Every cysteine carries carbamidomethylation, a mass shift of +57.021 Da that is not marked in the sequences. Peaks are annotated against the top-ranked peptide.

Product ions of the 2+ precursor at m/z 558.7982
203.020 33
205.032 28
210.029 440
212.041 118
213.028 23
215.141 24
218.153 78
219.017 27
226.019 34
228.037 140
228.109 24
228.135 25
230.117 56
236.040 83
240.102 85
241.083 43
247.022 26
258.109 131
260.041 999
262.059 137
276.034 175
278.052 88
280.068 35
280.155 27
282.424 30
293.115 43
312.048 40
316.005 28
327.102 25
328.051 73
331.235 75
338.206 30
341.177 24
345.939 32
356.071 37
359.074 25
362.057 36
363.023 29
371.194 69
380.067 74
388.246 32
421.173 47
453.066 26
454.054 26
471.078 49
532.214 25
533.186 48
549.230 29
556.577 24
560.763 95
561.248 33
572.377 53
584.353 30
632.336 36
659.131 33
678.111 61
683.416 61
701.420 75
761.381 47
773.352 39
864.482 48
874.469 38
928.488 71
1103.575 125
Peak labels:
* 761.381 = y7
* 874.469 = y8
* 632.336 = y6
* 338.206 = b3-18
* 215.141 = a2
Peptide candidates:
1. EIIESGELAR, probability 0.90
PTMs: none
Elemental formula: C47H81N13O18
Monoisotopic mass: 1115.5823 Da
Precursor mass error: -0.4 ppm
Share of listed intensity explained: 4%
Bonds covered: 3 of 9
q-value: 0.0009
Neutral mass: 1115.582 Da
Residues whose order the peaks leave open: E1-I2, S5-R10

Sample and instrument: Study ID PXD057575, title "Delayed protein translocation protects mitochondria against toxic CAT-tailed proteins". The sample was taken from Saccharomyces cerevisiae. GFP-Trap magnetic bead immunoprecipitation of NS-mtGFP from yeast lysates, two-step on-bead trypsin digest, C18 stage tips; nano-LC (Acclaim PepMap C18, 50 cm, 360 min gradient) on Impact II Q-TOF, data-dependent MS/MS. Sample conditions: material: cells; treatment: GFP-Trap pull-down of NS-mtGFP; medium: SLac-Ura with 0.5% galactose; time: 20 h growth; extract: on-bead tryptic digest. Proteolysis was carried out with trypsin. Note that the instrument was impact II. Charge deconvolution was applied to those fragments whose charge was readable.